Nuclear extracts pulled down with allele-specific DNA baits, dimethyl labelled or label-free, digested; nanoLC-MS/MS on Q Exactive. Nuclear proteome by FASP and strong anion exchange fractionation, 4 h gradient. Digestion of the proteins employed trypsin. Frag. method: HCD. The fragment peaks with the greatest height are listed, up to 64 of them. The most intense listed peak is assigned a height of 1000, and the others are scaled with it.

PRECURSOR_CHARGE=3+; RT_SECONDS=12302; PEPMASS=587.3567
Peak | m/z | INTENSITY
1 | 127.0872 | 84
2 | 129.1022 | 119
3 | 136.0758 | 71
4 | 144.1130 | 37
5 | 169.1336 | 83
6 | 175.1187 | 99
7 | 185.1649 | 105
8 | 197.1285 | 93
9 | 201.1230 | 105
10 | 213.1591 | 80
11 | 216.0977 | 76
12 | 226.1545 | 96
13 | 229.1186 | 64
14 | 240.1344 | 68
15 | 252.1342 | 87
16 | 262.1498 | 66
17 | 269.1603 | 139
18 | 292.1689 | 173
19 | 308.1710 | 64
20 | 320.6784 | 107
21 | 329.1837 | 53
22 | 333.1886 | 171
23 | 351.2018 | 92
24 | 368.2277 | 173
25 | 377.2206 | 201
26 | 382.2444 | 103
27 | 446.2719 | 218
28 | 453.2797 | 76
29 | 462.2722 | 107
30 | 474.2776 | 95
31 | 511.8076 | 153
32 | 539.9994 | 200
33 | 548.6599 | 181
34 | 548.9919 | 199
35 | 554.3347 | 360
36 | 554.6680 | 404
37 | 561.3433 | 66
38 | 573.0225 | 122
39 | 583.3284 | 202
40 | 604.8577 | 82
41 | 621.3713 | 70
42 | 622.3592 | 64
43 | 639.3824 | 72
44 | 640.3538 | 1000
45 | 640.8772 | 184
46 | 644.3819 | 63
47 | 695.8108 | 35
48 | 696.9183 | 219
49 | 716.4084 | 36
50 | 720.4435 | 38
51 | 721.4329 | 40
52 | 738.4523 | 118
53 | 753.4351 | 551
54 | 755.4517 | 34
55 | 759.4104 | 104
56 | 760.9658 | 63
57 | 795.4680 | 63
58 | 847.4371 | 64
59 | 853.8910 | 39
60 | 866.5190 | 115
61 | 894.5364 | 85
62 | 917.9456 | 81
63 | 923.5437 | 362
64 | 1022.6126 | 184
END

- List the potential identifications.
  {"(+43.01)-VPKIASVVGILGHLASR": 0.99}

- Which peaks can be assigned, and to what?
  640.3538 is y6, 753.4351 is y7, 923.5437 is y9, 696.9183 is y14++, 446.2719 is y4, 583.3284 is y5, 377.2206 is y7++, 539.9994 is y16+++, 1022.6126 is y10, 368.2277 is b3, 292.1689 is y5++, 333.1886 is y3, 511.8076 is y10++, 738.4523 is b7, 866.5190 is y8, 320.6784 is y6++, 462.2722 is y9++, 175.1187 is y1, 226.1545 is int. PK, 351.2018 is b3-NH3, 894.5364 is b9, 604.8577 is y12++, 639.3824 is b6, 621.3713 is b6-H2O, 240.1344 is b2, 561.3433 is y11++, 262.1498 is y2, 308.1710 is int. LGH, 622.3592 is b6-NH3, 760.9658 is y15++, 721.4329 is b7-NH3, 720.4435 is b7-H2O